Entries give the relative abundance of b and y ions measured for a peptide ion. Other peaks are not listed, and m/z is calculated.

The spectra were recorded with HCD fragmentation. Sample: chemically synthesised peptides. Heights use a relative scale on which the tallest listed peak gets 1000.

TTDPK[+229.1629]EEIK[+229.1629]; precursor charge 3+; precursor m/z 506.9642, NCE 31
203.103 (130) b2;
245.184 (10) y2(2+);
318.130 (60) b3;
376.276 (290) y1;
386.724 (20) b5(2+);
451.245 (20) b6(2+);
489.360 (330) y2;
515.766 (50) b7(2+);
552.855 (100) y5(2+);
572.308 (10) b8(2+);
601.381 (1000) y6(2+);
618.402 (140) y3;
658.895 (440) y7(2+);
709.419 (30) y8(2+);
747.445 (100) y4

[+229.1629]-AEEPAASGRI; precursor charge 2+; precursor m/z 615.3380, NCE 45
132.102 (20) y1;
288.203 (20) y2;
301.207 (210) b1;
345.224 (30) y3;
430.250 (280) b2;
432.257 (20) y4;
503.294 (20) y5;
549.791 (40) b9(2+);
559.292 (1000) b3;
574.331 (10) y6;
656.345 (80) b4;
671.383 (290) y7;
727.382 (250) b5;
798.419 (100) b6;
800.426 (50) y8;
885.452 (30) b7;
929.469 (30) y9

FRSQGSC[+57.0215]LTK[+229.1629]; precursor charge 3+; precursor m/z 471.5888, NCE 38
239.165 (10) y2(2+);
288.648 (30) b5(2+);
304.177 (40) b2;
332.164 (40) b6(2+);
376.276 (610) y1;
391.209 (30) b3;
477.323 (1000) y2;
519.267 (60) b4;
576.289 (120) b5;
590.407 (230) y3;
663.321 (160) b6;
750.438 (40) y4;
823.352 (130) b7;
936.436 (20) b8

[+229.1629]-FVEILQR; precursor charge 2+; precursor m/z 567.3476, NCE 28
175.119 (940) y1;
303.178 (80) y2;
377.239 (440) b1;
416.262 (220) y3;
476.307 (130) b2;
529.346 (780) y4;
605.350 (1000) b3;
658.388 (200) y5;
718.434 (830) b4;
757.457 (440) y6;
831.518 (710) b5;
959.576 (630) b6

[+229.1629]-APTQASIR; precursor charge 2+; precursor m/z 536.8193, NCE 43
175.119 (1000) y1;
288.203 (120) y2;
301.207 (930) b1;
375.235 (90) y3;
386.719 (20) y7(2+);
398.260 (40) b2;
446.272 (120) y4;
499.308 (250) b3;
574.331 (110) y5;
627.366 (390) b4;
675.378 (110) y6;
698.403 (270) b5;
772.431 (750) y7;
785.435 (310) b6

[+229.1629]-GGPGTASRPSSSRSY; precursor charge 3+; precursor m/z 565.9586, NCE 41
182.081 (220) y1;
269.113 (160) y2;
287.192 (80) b1;
344.213 (270) b2;
392.185 (130) y7(2+);
425.214 (30) y3;
457.256 (430) b8(2+);
498.287 (310) b4;
513.752 (20) y9(2+);
592.815 (80) b11(2+);
599.335 (400) b5;
599.794 (30) y11(2+);
628.305 (30) y12(2+);
636.331 (150) b12(2+);
670.372 (230) b6;
676.831 (70) y13(2+);
686.310 (150) y6;
705.342 (60) y14(2+);
757.404 (140) b7;
783.363 (1000) y7

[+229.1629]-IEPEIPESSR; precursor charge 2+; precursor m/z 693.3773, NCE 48
175.119 (1000) y1;
262.151 (220) y2;
288.143 (10) y5(2+);
343.254 (890) b1;
349.183 (620) y3;
472.297 (800) b2;
478.226 (40) y4;
569.350 (110) b3;
575.278 (330) y5;
688.362 (230) y6;
698.392 (560) b4;
811.476 (70) b5;
817.405 (20) y7;
914.458 (270) y8;
1043.500 (20) y9